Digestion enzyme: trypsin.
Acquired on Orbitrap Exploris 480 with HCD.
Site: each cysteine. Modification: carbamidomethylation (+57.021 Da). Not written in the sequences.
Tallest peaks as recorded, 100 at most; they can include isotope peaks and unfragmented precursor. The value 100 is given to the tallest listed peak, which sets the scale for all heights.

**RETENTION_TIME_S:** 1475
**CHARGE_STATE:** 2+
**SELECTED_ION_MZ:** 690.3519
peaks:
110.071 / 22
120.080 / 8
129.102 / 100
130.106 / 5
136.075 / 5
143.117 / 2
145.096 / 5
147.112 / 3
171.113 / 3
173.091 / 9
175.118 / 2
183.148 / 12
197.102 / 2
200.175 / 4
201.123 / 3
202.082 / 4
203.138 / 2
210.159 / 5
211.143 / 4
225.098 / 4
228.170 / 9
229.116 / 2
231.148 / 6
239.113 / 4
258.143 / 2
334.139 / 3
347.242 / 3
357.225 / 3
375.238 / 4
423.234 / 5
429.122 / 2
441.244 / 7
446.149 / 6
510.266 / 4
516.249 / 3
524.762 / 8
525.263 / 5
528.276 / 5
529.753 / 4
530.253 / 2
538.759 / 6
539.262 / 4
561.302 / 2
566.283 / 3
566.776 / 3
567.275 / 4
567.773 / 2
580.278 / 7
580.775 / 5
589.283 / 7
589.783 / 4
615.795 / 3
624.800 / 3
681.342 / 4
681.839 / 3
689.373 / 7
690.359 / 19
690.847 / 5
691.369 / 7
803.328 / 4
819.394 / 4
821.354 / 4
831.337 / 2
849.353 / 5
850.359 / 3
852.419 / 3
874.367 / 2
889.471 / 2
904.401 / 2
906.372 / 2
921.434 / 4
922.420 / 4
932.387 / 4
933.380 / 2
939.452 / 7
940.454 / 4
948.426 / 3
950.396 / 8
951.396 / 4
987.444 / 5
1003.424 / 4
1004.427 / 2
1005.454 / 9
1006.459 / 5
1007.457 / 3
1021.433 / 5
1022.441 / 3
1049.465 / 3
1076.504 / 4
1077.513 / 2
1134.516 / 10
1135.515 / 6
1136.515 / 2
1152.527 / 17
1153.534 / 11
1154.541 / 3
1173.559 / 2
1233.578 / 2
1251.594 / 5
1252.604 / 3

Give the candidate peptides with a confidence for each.
KVFGEYQSHTAL
Probability: 99%

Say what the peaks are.
110.071,imm(H)
120.080,imm(F)
136.075,imm(Y)
145.096,internal TA-CO
173.091,internal TA
197.102,internal SH-CO
200.175,a2
203.138,y2
210.159,b2-H2O
211.143,b2-NH3
225.098,internal SH
228.170,b2
239.113,internal HT
334.139,internal FGE
347.242,a3
357.225,b3-H2O
375.238,b3
423.234,y4-H2O
441.244,y4
510.266,y5-H2O
528.276,y5
529.753,b9-H2O(2+)
530.253,b9-H2O(2+) iso1
538.759,b9(2+)
539.262,b9(2+) iso1
561.302,b5
580.278,b10-H2O(2+)
580.775,b10-H2O(2+) iso1
589.283,b10(2+)
589.783,b10(2+) iso1
615.795,b11-H2O(2+)
624.800,b11(2+)
681.342,precursor-H2O(2+)
681.839,precursor-H2O(2+) iso1
819.394,y7
852.419,b7
921.434,b8-H2O
922.420,b8-NH3
939.452,b8
940.454,b8 iso1
987.444,y9-H2O
1005.454,y9
1006.459,y9 iso1
1007.457,y9 iso2
1076.504,b9
1077.513,b9 iso1
1134.516,y10-H2O
1135.515,y10-H2O iso1
1136.515,y10-H2O iso2
1152.527,y10
1153.534,y10 iso1
1154.541,y10 iso2
1233.578,y11-H2O
1251.594,y11
1252.604,y11 iso1

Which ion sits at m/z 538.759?
What appears at m/z 538.759 is b9(2+), namely the first 9 residues (KVFGEYQSH), charge 2+.

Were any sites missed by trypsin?
1, namely after K1.

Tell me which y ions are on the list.
y2, y4, y5, y7, y9, y10 and y11.